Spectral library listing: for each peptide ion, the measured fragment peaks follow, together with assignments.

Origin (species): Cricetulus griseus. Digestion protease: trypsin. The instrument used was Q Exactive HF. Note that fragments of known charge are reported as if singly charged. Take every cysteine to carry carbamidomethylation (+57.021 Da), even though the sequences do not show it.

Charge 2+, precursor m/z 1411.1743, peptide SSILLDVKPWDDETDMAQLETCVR
1965.808 : 100 y16; 1107.527 : 25 y9; 1567.672 : 16 y13; 1452.644 : 15 y12
270.145 : 14 b3-H2O; 2821.314 : 14; 401.239 : 11 b4; 288.155 : 10 b3
2093.905 : 10; 2093.929 : 9 y17; 342.202 : 8 internal LLD; 535.265 : 8 y4
1682.701 : 7 y14; 1323.603 : 7 y11; 629.351 : 7 b6; 976.490 : 6 y8
2308.000 : 5 y19; 383.228 : 5 b4-H2O; 777.392 : 5 y6; 611.339 : 5 b6-H2O
2192.998 : 4 y18; 664.305 : 4 y5; 1222.557 : 4 y10; 905.449 : 4 y7
514.323 : 4 b5; 1948.817 : 3 y16-NH3; 496.314 : 3 b5-H2O; 2075.921 : 3 y17-H2O
455.285 : 3 internal ILLD; 498.255 : 3; 597.324 : 3; 1868.790 : 3 y15
710.406 : 3 b7-H2O; 983.425 : 3 y16^2+; 615.335 : 3; 373.245 : 3 a4
227.175 : 3 internal IL; 2075.892 : 3; 516.262 : 3; 1949.789 : 3
484.241 : 2; 728.417 : 2 b7; 199.180 : 2 internal IL-CO; 1947.838 : 2
441.271 : 2 internal LLDV; 514.193 : 2 internal PWDD; 175.119 : 2 y1; 296.197 : 2 internal SIL-H2O
2095.934 : 2; 1947.821 : 2 y16-H2O; 409.278 : 2; 1569.663 : 2
2192.982 : 2; 486.325 : 2 a5; 953.561 : 2 b9; 859.312 : 2
2421.061 : 2; 413.275 : 2; 314.207 : 2 internal SIL; 480.243 : 2
284.140 : 1 internal PW; 579.311 : 1; 1369.695 : 1 b12; 593.330 : 1
Posterior probability: 99%

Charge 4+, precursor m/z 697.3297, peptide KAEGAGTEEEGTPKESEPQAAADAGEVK
831.420 : 100 y9; 689.345 : 85 y7; 1730.769 : 83 b17; 760.383 : 83 y8
503.282 : 76 y5; 571.272 : 74 internal PKESE; 226.118 : 68 internal PQ; 1159.594 : 63
1160.504 : 63 b12; 1712.759 : 60 b17-H2O; 618.309 : 51 y6; 680.340 : 36
1056.530 : 33 y11; 744.351 : 32 b8; 246.181 : 32 y2; 873.395 : 28 b9
553.260 : 27; 1142.496 : 27; 1002.435 : 27 b10; 679.355 : 24
226.155 : 24 internal PK; 432.245 : 23 y4; 258.109 : 22 internal AEG; 240.134 : 20
796.384 : 19; 147.113 : 19 y1; 1393.685 : 18; 1496.688 : 18 b15-H2O
942.452 : 18 y10-NH3; 1039.505 : 17 y11-NH3; 726.341 : 16 b8-H2O; 1725.866 : 16
693.348 : 16; 297.155 : 15 internal PQA; 1601.718 : 15 b16; 615.309 : 14 b7
913.956 : 14; 1583.716 : 14 b16-H2O; 1059.458 : 13 b11; 1514.690 : 13 b15
329.182 : 13 b3; 514.272 : 13; 597.295 : 13 b7-H2O; 252.134 : 12
1294.714 : 12; 699.364 : 12; 294.180 : 12; 457.244 : 11 b5
187.071 : 11 internal EG; 270.145 : 11; 663.290 : 11; 543.267 : 10
373.132 : 10 internal DAGE; 239.150 : 10; 867.405 : 10; 711.331 : 10
386.177 : 10; 668.328 : 10 internal PKESEP; 374.276 : 10; 875.424 : 10
387.164 : 10; 329.144 : 10 internal AEGA; 228.170 : 10 y2-H2O; 885.390 : 9
Posterior probability: 99%